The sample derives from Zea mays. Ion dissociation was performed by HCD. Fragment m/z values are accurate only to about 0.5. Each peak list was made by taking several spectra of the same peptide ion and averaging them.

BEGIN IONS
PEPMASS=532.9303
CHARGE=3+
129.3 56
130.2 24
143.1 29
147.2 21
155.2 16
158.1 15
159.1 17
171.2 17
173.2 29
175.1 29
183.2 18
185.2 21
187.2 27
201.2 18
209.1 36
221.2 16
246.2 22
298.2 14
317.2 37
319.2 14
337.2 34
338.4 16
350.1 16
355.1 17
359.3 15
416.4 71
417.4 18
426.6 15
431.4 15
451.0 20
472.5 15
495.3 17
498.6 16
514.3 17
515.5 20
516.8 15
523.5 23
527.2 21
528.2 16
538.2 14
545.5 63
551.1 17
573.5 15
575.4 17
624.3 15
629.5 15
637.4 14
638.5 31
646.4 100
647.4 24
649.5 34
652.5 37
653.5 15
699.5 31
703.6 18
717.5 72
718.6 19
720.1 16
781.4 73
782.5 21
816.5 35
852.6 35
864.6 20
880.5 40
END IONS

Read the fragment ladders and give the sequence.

The precursor m/z of 532.9303 at charge 3+ translates to a neutral mass of 1595.769 Da.

The y ions, taken from the C-terminus, build up from water plus a proton (19.018):
y1 175.1: +156.1 = R
y2 246.2: +71.1 = A
y3 317.2: +71.0 = A
y4 416.4: +99.2 = V
y5 545.5: +129.1 = E
y6 646.4: +100.9 = T
y7 717.5: +71.1 = A
y8 816.5: +99.0 = V
The last y ion falls 780.3 short of MH+, which corresponds to residues left unassigned

Beginning at a proton (1.007), read the b ions from the N-terminus:
b2 209.1: +208.1 = possibly A + H (order not shown)
b3 337.2: +128.1 = K/Q
b4 523.5: +186.3 = W
b5 652.5: +129.0 = E
b6 781.4: +128.9 = E
b7 880.5: +99.1 = V

So far the sequence reads [gap 208.1](K/Q)WEEVATEVAAR, with masses in place of the unread parts.

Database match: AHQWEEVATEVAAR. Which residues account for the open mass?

- AH: calculated 208.096, observed 208.1
The peptide's calculated mass is 1595.769 Da.

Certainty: 99%
Peaks accounted for: 646.4 (y6+), 781.4 (b6+), 717.5 (y7+), 416.4 (y4+), 545.5 (y5+), 880.5 (b7+), 317.2 (y3+), 652.5 (b5+), 209.1 (b2+), 816.5 (y8+), 337.2 (b3+), 175.1 (y1+), 647.4 (y6+ 13C), 523.5 (b4+), 246.2 (y2+), 782.5 (b6+ 13C), 718.6 (y7+ 13C), 417.4 (y4+ 13C), 159.1 (immonium W), 653.5 (b5+ 13C), 359.3 (y7++), 158.1 (y1-NH3+), 538.2 (y10++), 319.2 (b3-H2O+)